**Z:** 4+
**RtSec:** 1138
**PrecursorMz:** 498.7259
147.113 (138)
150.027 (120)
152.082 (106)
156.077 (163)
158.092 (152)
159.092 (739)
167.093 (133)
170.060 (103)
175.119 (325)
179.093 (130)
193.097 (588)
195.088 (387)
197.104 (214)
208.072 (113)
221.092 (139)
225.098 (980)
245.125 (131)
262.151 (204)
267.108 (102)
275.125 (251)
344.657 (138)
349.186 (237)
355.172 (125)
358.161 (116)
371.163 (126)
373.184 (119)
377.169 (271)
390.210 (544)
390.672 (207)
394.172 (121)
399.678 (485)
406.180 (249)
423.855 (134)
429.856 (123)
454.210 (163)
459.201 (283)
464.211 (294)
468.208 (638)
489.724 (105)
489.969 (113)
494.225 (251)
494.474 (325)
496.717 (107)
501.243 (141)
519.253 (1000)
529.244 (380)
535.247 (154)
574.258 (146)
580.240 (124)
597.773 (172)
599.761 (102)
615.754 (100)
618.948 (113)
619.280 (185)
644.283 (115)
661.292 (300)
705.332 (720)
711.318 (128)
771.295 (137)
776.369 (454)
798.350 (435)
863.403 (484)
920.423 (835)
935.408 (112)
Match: HSGSASRN[Deamidated]HHGSAWEQSR (confidence 55%); alternatively HSGSASR[Deamidated]NHHGSAWEQSR (confidence 40%)
Precursor neutral mass: 1990.874 Da
What each peak is (top candidate): 158.092 y1-NH3, 159.092 immonium W, 167.093 int. HG-CO, 175.119 y1, 195.088 int. HG, 197.104 a2, 225.098 b2, 245.125 y2-NH3, 262.151 y2, 275.125 int. HH, 344.657 y5-NH3++, 358.161 b10+++, 373.184 y3-NH3, 377.169 b11+++, 390.210 y3, 390.672 b8-H2O++, 399.678 b8++, 406.180 b12+++, 429.856 b13+++, 459.201 b9-H2O++, 468.208 b9++, 494.225 precursor-H2O++++, 494.474 precursor-NH3++++, 501.243 y4-H2O, 519.253 y4, 529.244 y9++, 597.773 y10++, 599.761 b12-H2O++, 618.948 y17+++, 619.280 y17+++ isotope, 644.283 b13++, 705.332 y5, 776.369 y6, 798.350 b8, 863.403 y7, 920.423 y8, 935.408 b9

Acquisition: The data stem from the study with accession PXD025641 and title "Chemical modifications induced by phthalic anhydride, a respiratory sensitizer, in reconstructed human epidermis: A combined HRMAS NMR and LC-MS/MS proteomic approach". The sample material stems from Homo sapiens. Sample details: material: reconstructed human epidermis; treatment: phthalic anhydride (13C). The digesting enzyme was trypsin. Acquisition instrument: Q Exactive HF.